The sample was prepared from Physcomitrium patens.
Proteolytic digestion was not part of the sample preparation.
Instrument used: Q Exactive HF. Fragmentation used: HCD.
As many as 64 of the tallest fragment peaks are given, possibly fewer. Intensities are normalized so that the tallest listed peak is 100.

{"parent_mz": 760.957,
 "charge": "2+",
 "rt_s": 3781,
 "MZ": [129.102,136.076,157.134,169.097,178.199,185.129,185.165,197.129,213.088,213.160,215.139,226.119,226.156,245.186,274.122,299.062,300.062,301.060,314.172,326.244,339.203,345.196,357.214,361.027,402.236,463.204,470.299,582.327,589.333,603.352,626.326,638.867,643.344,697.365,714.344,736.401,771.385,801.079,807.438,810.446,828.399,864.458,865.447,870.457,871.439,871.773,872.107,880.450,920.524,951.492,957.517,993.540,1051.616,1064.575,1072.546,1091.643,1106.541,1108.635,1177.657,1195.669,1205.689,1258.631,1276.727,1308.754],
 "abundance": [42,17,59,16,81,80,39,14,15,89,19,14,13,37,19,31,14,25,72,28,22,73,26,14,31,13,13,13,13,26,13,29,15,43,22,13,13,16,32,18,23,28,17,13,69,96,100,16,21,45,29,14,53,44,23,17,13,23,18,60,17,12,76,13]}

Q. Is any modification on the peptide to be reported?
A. No, none to report.

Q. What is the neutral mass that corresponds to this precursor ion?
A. The expression (m/z − 1.00728) × 2 evaluates to 1519.899 Da.

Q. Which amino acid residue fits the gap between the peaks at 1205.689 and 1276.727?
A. A difference of 71.038 is observed; it matches alanine (A), residue mass 71.037.

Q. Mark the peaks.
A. y2 +LL at 245.186; y10 at 1051.616; y11 +G at 1108.635; y12 +S at 1195.669; y13 +I at 1308.754; b2 +VL at 213.160; b3 +I at 326.244; b5 +SG at 470.299; b11 at 1091.643; b12 +N at 1205.689; b12^2+ at 603.352; b13 +A at 1276.727; b13^2+ at 638.867; y12-H2O at 1177.657; y12-H2O^2+ at 589.333; a2 at 185.165; int IKD at 357.214

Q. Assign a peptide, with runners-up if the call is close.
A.
1. VLISGPPIKDANALL | confident

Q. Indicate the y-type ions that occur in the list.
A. y2, y10, y11, y12 and y13.

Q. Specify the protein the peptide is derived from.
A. peptidylprolyl isomerase (LOC112286976, A0A7I4ELL7), residues 112 to 126 (shared; other genes: 1).

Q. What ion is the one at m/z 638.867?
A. The signal at m/z 638.867 corresponds to b13^2+, namely the first 13 residues (VLISGPPIKDANA), charge 2+.

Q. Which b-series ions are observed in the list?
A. b2, b3, b5, b11, b12 and b13.